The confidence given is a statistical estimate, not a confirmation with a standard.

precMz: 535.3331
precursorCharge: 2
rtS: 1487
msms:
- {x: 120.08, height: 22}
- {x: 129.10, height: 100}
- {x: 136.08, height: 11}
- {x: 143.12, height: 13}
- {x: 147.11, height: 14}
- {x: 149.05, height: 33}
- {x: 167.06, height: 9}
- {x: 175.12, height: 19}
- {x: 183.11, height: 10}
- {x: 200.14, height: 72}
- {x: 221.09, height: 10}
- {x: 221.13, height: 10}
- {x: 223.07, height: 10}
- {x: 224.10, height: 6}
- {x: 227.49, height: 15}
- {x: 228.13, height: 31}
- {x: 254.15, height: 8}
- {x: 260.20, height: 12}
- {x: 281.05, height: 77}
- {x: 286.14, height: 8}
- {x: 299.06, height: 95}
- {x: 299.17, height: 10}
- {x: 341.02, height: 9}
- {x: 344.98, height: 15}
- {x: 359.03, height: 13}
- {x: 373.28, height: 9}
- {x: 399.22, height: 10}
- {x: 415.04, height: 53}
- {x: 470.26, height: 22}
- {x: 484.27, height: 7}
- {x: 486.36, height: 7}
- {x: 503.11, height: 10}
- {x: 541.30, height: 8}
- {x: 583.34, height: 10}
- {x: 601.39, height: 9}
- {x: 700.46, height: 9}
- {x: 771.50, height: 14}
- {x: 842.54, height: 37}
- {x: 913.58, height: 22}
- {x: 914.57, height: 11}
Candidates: {"[Carbamidomethyl]-VAAAVDLIIK": "likely"}
Ions assigned: a1 = 129.10 | y1 = 147.11 | a2 = 200.14 | b2 = 228.13 | y2 = 260.20 | int(AVD) = 286.14 | b3 = 299.17 | y3 = 373.28 | int(AVDL) = 399.22 | y4 = 486.36 | y5 = 601.39 | y6 = 700.46 | y7 = 771.50 | y8 = 842.54 | y9 = 913.58

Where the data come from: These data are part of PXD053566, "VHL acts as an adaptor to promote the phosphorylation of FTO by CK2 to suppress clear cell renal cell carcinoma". Sample from Homo sapiens. Protein digestion was performed with trypsin. The peptide ions were fragmented by HCD; the mass spectrometer was Q Exactive HF.